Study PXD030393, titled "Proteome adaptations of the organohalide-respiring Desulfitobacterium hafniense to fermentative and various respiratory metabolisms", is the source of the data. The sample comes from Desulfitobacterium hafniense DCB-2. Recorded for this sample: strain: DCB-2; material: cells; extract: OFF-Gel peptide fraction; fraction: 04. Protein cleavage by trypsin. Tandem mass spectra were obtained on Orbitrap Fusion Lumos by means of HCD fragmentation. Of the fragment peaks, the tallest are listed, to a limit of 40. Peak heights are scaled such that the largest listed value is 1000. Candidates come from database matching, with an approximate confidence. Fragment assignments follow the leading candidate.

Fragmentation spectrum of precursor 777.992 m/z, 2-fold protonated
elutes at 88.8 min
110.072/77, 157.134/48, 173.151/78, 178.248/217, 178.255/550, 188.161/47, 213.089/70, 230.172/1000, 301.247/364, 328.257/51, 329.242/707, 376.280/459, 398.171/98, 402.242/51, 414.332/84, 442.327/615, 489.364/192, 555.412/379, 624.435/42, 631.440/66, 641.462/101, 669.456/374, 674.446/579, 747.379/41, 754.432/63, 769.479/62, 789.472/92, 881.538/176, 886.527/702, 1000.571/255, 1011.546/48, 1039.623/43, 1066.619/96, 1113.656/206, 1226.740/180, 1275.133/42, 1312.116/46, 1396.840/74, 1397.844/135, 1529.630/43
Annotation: 376.280 = y1+, 489.364 = y2+, 674.446 = y4+, 789.472 = y5+, 886.527 = y6+, 1000.571 = y7+, 1113.656 = y8+, 1226.740 = y9+, 329.242 = b1+, 442.327 = b2+, 555.412 = b3+, 669.456 = b4+, 881.538 = b6+, 1066.619 = b8+, 301.247 = a1+, 414.332 = a2+, 641.462 = a4+, 769.479 = p-NH3++, 213.089 = int PD, 398.171 = int PDGQ, 230.172 = tag ion
Proposed sequence: (+229.16)-VILNPDGQIK(+229.16) (confidence 99%)
Modifications: a TMT 6/10/11-plex tag on the N-terminus and a TMT 6/10/11-plex tag on K10
Formula: C65[13C]8H125N15[15N]2O19
Calculated monoisotopic mass: 1553.9547 Da
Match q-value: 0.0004
Protein: Efflux transporter, RND family, MFP subunit (Dhaf_1550, B8FP75)
Position in protein: 392-401
Taxon: Desulfitobacterium hafniense
Measured neutral mass: 1553.969 Da